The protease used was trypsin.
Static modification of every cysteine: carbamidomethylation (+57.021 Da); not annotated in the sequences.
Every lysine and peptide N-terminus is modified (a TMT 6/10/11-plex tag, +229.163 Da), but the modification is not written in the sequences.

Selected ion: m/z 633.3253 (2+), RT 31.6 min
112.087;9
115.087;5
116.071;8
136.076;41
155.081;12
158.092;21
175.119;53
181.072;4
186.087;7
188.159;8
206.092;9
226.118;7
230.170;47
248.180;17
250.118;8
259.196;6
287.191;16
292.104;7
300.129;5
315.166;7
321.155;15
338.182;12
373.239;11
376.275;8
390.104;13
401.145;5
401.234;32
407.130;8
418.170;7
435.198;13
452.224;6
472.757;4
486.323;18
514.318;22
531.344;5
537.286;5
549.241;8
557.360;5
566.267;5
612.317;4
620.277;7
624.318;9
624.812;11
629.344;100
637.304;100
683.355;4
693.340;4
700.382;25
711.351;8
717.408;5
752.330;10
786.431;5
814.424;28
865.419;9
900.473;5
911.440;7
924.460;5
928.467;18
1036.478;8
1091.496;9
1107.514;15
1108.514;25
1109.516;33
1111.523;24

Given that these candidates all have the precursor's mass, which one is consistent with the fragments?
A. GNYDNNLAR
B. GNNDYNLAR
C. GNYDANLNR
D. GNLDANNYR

Result: D, GNLDANNYR. The b and y ions that match come to 4 for A, 4 for B, 4 for C and 14 for D.

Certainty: 0.99
Ions assigned:
ion	m/z
y(1)+	175.119
y(2)+	338.182
y(3)+	452.224
y(4)+	566.267
y(5)+	637.304
y(6)+	752.330
y(7)+	865.419
b(1)+	287.191
b(2)+	401.234
b(3)+	514.318
b(4)+	629.344
b(5)+	700.382
b(6)+	814.424
b(7)+	928.467
y(1)-NH3+	158.092
y(2)-NH3+	321.155
y(3)-NH3+	435.198
y(4)-NH3+	549.241
y(5)-NH3+	620.277
b(4)-NH3+	612.317
b(5)-NH3+	683.355
b(7)-NH3+	911.440
a(1)+	259.196
a(2)+	373.239
a(3)+	486.323
a(6)+	786.431
a(7)+	900.473
p-H2O++	624.318
p-NH3++	624.812
int(AN)	186.087
int(ANN)	300.129
R-NH3 immonium	112.087
Y immonium	136.076
tag ion	230.170